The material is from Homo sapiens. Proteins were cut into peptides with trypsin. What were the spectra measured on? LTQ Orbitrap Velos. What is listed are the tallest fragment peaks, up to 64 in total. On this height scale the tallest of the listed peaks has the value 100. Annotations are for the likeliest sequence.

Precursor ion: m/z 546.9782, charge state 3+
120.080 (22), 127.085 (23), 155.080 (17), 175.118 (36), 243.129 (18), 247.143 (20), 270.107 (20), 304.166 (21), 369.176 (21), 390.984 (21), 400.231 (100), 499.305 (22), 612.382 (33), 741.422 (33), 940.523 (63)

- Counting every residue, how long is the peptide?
  15 residues in total.

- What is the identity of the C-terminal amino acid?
  Arginine, written R.

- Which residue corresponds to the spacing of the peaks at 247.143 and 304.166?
  A residue mass of 57.021, that of glycine (G), matches the observed gap of 57.023.

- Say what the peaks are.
  120.080: immonium F
175.118: y1
247.143: b2
270.107: int(PDG)
304.166: b3
369.176: int(PDGV)
400.231: y3
499.305: y4
612.382: y5
741.422: y6

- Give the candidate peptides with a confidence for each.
  VFGIPDGVLELVPQR (99%)

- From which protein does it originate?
  Basement membrane-specific heparan sulfate proteoglycan core protein (HSPG2, P98160), residues 488 to 502.

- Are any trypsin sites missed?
  It has none.